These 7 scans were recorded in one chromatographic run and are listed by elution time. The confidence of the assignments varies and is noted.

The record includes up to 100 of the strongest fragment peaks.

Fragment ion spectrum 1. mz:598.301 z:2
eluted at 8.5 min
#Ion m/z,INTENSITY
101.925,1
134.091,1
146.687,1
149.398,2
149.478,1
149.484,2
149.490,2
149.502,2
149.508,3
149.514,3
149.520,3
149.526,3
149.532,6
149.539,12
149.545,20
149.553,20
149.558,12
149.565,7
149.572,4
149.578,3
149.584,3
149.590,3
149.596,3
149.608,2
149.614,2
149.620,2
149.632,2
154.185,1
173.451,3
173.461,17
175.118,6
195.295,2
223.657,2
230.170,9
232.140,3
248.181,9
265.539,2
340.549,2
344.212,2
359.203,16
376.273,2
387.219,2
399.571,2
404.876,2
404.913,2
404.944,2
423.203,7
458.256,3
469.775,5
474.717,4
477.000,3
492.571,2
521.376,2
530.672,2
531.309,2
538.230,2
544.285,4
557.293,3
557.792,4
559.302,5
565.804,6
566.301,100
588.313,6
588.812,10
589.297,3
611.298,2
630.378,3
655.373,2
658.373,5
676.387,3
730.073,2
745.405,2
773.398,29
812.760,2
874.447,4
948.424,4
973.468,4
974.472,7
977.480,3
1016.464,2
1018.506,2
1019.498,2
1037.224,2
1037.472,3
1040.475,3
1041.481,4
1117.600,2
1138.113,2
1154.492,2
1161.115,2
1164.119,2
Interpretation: [+229.1629]-NNTVN[+0.9840]TM[+15.9949]R - 0.85
Backbone bonds with an ion: 7 of 7
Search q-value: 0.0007
Precursor neutral mass: 1194.587 Da
Peak assignments:
m/z 175.118: y1
m/z 230.170: cleaved tag
m/z 344.212: b1
m/z 359.203: y3-CH4SO
m/z 423.203: y3
m/z 458.256: b2
m/z 531.309: a3
m/z 538.230: y4
m/z 559.302: b3
m/z 566.301: parent-CH4SO 2+
m/z 589.297: parent-H2O 2+
m/z 630.378: a4
m/z 658.373: b4
m/z 745.405: a5
m/z 773.398: b5
m/z 874.447: b6

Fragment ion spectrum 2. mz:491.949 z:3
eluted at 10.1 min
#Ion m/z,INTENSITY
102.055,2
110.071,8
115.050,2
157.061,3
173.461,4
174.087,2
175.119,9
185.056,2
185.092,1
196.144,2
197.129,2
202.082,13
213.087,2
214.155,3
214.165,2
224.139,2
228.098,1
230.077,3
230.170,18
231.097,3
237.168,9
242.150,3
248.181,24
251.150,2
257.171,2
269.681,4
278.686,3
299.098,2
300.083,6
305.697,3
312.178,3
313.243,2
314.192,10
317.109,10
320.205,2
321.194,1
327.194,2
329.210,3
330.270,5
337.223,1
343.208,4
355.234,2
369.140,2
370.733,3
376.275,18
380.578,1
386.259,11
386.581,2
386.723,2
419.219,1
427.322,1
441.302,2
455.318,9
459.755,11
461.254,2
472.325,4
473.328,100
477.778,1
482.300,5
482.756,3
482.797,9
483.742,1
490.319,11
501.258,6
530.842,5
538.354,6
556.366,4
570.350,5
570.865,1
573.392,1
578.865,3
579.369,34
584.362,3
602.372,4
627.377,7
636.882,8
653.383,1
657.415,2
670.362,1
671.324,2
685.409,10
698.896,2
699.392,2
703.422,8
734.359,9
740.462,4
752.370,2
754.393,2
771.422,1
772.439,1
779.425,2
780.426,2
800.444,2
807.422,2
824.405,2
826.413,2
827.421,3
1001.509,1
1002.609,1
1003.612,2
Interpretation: SNDPK[+229.1629]TEPK[+229.1629] - 0.99
Backbone bonds with an ion: 7 of 8
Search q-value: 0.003
From protein: Late cornified envelope-like proline-rich protein 1 (LELP1, Q5T871)
Organism: Homo sapiens
Precursor neutral mass: 1472.825 Da
Peak assignments:
m/z 102.055: imm. E
m/z 174.087: a2
m/z 185.056: b2-NH3
m/z 185.092: internal DP-CO
m/z 202.082: b2
m/z 213.087: internal DP
m/z 230.077: internal ND
m/z 230.170: cleaved tag
m/z 231.097: internal TE
m/z 237.168: y2 2+
m/z 299.098: b3-H2O
m/z 300.083: b3-NH3
m/z 317.109: b3
m/z 343.208: y4-H2O 2+
m/z 376.275: y1
m/z 386.581: y6 3+
m/z 455.318: y2-H2O
m/z 473.328: y2
m/z 501.258: b7 2+
m/z 530.842: y5 2+
m/z 538.354: internal PK[+229.1629]T-H2O
m/z 556.366: internal PK[+229.1629]T
m/z 579.369: y6 2+
m/z 584.362: y3-H2O
m/z 602.372: y3
m/z 636.882: y7 2+
m/z 685.409: y4-H2O
m/z 703.422: y4
m/z 754.393: b5-NH3
m/z 771.422: b5
m/z 1001.509: b7

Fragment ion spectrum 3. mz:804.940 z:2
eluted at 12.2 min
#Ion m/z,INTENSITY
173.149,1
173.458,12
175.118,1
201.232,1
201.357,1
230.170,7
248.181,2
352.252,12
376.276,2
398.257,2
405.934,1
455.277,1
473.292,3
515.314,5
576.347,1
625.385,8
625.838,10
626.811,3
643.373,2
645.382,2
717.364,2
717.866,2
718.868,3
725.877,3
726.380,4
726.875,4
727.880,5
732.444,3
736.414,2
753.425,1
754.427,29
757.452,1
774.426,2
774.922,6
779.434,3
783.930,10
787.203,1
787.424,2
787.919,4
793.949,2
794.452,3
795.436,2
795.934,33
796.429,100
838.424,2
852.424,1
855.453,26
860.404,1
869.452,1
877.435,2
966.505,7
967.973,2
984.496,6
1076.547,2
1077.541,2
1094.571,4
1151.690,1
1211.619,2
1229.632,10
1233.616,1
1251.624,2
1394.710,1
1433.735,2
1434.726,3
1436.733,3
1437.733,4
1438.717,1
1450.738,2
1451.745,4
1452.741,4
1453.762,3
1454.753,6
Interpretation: unassigned
Precursor neutral mass: 1607.865 Da

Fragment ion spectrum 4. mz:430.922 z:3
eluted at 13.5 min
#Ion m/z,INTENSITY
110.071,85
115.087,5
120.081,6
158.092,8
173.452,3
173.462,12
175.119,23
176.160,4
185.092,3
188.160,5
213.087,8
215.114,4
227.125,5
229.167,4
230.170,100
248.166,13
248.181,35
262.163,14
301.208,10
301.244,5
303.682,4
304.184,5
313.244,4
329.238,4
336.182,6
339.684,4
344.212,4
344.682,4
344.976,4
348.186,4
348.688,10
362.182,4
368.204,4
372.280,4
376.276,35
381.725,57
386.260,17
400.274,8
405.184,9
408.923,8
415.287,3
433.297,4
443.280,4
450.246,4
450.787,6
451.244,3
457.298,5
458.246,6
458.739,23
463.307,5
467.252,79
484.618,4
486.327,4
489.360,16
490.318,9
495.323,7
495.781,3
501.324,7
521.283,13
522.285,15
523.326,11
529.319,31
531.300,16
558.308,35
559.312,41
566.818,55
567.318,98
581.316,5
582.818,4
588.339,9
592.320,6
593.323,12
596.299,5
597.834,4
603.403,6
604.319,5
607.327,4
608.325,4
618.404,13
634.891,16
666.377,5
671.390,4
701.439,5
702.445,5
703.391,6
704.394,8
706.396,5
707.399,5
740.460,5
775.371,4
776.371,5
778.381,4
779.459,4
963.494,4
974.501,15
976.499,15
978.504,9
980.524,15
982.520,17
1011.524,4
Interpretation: [+229.1629]-AVEHINK[+229.1629] plus a sodium ion in place of a proton (+21.982 Da), site not determined - 0.40
Precursor neutral mass: 1289.744 Da
Peak assignments:
m/z 110.071: imm. H
m/z 230.170: cleaved tag
m/z 301.208: b1
m/z 344.682: b4 2+
m/z 372.280: a2
m/z 376.276: y1
m/z 400.274: b2
m/z 458.246: b6 2+
m/z 490.318: y2
m/z 495.781: y6 2+
m/z 603.403: y3
m/z 740.460: y4

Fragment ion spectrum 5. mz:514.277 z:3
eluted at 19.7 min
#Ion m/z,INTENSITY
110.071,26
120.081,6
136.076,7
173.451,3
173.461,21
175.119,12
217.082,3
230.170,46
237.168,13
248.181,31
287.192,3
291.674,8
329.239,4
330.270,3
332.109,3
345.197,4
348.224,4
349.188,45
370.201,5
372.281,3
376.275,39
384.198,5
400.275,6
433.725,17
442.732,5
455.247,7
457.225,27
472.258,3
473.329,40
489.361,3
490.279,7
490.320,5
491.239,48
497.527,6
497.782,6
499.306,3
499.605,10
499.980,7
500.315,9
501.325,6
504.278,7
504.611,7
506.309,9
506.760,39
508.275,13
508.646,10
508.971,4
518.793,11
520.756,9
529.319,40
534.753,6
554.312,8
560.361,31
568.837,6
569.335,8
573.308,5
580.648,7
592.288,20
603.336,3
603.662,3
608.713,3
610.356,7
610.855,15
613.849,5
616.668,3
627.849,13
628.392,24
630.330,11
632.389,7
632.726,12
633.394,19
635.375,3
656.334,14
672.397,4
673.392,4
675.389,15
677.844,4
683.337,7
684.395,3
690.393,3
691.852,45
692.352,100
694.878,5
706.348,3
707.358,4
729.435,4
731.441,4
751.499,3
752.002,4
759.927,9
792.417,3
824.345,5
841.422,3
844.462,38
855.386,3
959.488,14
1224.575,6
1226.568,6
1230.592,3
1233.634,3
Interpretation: [+229.1629]-GLEVTDDSPK[+229.1629] plus a sodium ion in place of a proton (+21.982 Da), site not determined - 0.90
From protein: Alanine--tRNA ligase, cytoplasmic (AARS1, P49588)
Organism: Homo sapiens
Precursor neutral mass: 1539.809 Da
Peak assignments:
m/z 230.170: cleaved tag
m/z 237.168: y2 2+
m/z 287.192: b1
m/z 349.188: y4 2+
m/z 372.281: a2
m/z 376.275: y1
m/z 400.275: b2
m/z 457.225: y6 2+
m/z 473.329: y2
m/z 501.325: a3
m/z 506.760: y7 2+
m/z 508.275: parent-H2O 3+
m/z 529.319: b3
m/z 560.361: y3
m/z 628.392: b4
m/z 729.435: b5
m/z 844.462: b6

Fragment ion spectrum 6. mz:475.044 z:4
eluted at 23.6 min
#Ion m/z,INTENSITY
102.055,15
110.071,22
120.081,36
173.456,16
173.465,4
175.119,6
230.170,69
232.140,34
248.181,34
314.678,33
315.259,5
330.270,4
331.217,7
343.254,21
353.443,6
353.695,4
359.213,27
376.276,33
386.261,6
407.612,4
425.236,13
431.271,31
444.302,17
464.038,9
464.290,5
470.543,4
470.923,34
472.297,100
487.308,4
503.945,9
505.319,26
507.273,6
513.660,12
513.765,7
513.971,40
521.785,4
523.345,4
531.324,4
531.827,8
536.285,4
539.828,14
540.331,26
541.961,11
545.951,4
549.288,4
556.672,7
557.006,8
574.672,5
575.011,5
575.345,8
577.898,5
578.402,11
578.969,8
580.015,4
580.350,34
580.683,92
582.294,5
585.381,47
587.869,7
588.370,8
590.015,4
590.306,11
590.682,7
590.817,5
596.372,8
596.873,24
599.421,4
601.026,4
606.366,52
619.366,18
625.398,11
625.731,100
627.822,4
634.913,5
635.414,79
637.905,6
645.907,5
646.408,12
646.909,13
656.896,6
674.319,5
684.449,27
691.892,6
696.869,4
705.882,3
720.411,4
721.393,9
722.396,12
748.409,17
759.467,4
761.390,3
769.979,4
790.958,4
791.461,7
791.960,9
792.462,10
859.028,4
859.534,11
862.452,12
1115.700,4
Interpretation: [+229.1629]-EIIVIK[+229.1629]DTEK[+229.1629] with a sodium ion in place of a proton (+21.982 Da); the site is not settled - 0.90
From protein: A-kinase anchor protein 4 (AKAP4, Q5JQC9)
Organism: Homo sapiens
Precursor neutral mass: 1896.147 Da
Peak assignments:
m/z 102.055: imm. E
m/z 230.170: cleaved tag
m/z 331.217: a1
m/z 359.213: b1
m/z 376.276: y1
m/z 444.302: a2
m/z 470.543: parent-H2O 4+
m/z 472.297: b2
m/z 487.308: y2-H2O
m/z 505.319: y2
m/z 513.660: y9 3+
m/z 577.898: b6 2+
m/z 585.381: b3
m/z 606.366: y3
m/z 646.408: b7 2+
m/z 646.909: b7 2+ iso1
m/z 656.896: y7 2+
m/z 684.449: b4
m/z 769.979: y9 2+

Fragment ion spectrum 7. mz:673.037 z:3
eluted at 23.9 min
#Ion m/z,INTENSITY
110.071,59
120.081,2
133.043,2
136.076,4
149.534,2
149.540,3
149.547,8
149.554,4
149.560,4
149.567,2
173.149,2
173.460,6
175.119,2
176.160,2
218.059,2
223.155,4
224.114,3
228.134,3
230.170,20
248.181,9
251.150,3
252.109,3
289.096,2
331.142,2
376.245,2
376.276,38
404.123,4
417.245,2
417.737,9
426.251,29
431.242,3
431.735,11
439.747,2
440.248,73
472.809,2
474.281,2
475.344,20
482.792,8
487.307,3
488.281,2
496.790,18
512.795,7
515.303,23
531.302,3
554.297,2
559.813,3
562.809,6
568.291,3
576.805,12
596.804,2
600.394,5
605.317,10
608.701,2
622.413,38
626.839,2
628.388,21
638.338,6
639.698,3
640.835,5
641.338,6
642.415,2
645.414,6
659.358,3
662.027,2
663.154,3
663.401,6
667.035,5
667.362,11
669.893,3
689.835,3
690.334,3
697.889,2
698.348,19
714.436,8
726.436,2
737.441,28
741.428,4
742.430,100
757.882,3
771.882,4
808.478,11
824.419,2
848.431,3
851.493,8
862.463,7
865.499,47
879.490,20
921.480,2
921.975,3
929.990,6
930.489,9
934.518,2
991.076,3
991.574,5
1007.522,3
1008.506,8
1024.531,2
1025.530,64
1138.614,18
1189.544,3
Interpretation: [+229.1629]-GK[+100.0160]LNHLC[+57.0215]GADFVK[+229.1629] - 0.90
Backbone bonds with an ion: 11 of 12
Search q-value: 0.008
From protein: Phosphoacetylglucosamine mutase (PGM3, O95394)
Organism: Homo sapiens
Precursor neutral mass: 2016.089 Da
Peak assignments:
m/z 110.071: imm. H
m/z 120.081: imm. F
m/z 133.043: imm. C(cam)
m/z 218.059: internal C[+57.0215]G
m/z 223.155: internal HL-CO
m/z 224.114: internal NH-CO
m/z 228.134: internal LN
m/z 230.170: cleaved tag
m/z 251.150: internal HL
m/z 252.109: internal NH
m/z 289.096: internal C[+57.0215]GA
m/z 331.142: internal LC[+57.0215]G
m/z 376.276: y1
m/z 404.123: internal C[+57.0215]GAD
m/z 431.242: b5-H2O 2+
m/z 431.735: b5-NH3 2+
m/z 440.248: b5 2+
m/z 475.344: y2
m/z 487.307: a2
m/z 488.281: b6-NH3 2+
m/z 496.790: b6 2+
m/z 515.303: b2
m/z 568.291: b7-NH3 2+
m/z 576.805: b7 2+
m/z 596.804: b8-NH3 2+
m/z 600.394: a3
m/z 605.317: b8 2+
m/z 622.413: y3
m/z 628.388: b3
m/z 638.338: y9 2+
m/z 640.835: b9 2+
m/z 641.338: b9 2+ iso1
m/z 667.035: parent-H2O 3+
m/z 667.362: parent-NH3 3+
m/z 689.835: b10-NH3 2+
m/z 690.334: b10-NH3 2+ iso1
m/z 698.348: b10 2+
m/z 714.436: a4
m/z 737.441: y4
m/z 742.430: b4
m/z 771.882: b11 2+
m/z 808.478: y5
m/z 851.493: a5
m/z 862.463: b5-NH3
m/z 865.499: y6
m/z 879.490: b5
m/z 1007.522: y7-H2O
m/z 1008.506: y7-NH3
m/z 1025.530: y7
m/z 1138.614: y8

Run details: In terms of species, the sample is from Homo sapiens. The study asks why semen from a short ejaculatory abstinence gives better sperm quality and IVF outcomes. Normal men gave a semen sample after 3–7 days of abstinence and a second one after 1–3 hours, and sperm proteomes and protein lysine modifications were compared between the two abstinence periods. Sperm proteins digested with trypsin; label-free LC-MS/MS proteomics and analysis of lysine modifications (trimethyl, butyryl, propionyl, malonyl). Digested with trypsin. The fragmentation method was HCD, and the measurements were made on Orbitrap Fusion.